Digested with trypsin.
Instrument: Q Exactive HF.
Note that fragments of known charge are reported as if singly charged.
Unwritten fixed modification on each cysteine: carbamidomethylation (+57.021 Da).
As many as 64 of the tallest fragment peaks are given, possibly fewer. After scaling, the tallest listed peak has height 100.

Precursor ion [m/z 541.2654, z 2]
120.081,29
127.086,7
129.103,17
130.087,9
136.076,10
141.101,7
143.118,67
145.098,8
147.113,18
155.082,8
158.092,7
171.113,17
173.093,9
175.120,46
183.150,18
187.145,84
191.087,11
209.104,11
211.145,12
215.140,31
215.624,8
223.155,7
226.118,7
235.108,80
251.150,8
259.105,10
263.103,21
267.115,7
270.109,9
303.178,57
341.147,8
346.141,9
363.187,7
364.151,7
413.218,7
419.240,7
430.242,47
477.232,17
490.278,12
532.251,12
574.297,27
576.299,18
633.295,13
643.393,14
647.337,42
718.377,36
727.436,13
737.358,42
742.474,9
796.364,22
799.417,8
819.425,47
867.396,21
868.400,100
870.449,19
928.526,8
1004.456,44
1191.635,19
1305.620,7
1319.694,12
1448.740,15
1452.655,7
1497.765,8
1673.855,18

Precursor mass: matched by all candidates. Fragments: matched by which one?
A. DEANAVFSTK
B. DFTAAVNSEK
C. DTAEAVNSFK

B
A count of matched b and y ions gives 1 for A, 9 for B and 1 for C.

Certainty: 0.90
Peak identities: 120.081 (imm(F)), 129.103 (y1-H2O+), 130.087 (y1-NH3+), 147.113 (y1+), 235.108 (a2+), 263.103 (b2+), 346.141 (b3-H2O+), 363.187 (y3+), 364.151 (b3+), 477.232 (y4+), 576.299 (y5+), 647.337 (y6+), 718.377 (y7+), 819.425 (y8+)